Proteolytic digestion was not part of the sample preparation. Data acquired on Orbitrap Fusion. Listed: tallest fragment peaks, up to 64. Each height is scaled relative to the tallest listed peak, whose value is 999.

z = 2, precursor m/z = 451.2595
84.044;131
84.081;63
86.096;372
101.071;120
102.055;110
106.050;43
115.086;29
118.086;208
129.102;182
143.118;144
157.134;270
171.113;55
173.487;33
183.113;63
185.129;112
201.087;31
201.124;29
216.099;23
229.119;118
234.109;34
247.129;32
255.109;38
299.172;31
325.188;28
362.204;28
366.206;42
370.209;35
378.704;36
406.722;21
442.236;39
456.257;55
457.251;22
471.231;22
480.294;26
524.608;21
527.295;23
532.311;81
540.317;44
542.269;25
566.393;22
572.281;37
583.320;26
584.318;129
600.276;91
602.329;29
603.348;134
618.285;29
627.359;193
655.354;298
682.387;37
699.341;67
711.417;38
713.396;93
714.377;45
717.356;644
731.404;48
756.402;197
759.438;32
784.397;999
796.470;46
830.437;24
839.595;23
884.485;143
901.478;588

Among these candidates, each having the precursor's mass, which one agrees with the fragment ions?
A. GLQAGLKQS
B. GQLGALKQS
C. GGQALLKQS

The answer is A.

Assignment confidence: 0.99
Fragment annotation: 86.096 is imm. L/I; 143.118 is a2; 603.348 is y6; 84.044 is imm. Q-17; 101.071 is imm. Q; 713.396 is y7-18; 532.311 is y5; 84.081 is imm. K-17; 171.113 is b2; 731.404 is y7; 796.470 is b8; 714.377 is y7-17; 540.317 is b6; 106.050 is y1; 366.206 is y7^2; 370.209 is b4; 234.109 is y2; 299.172 is b3; 362.204 is y3; 216.099 is y2-18
Probable co-eluting peptide: AIDRAGAEV [z=2] - 118.086 is y1; 185.129 is b2; 247.129 is y2; 456.257 is b4; 527.295 is b5; 584.318 is b6; 602.329 is y6; 655.354 is b7; 717.356 is y7; 784.397 is b8; 830.437 is y8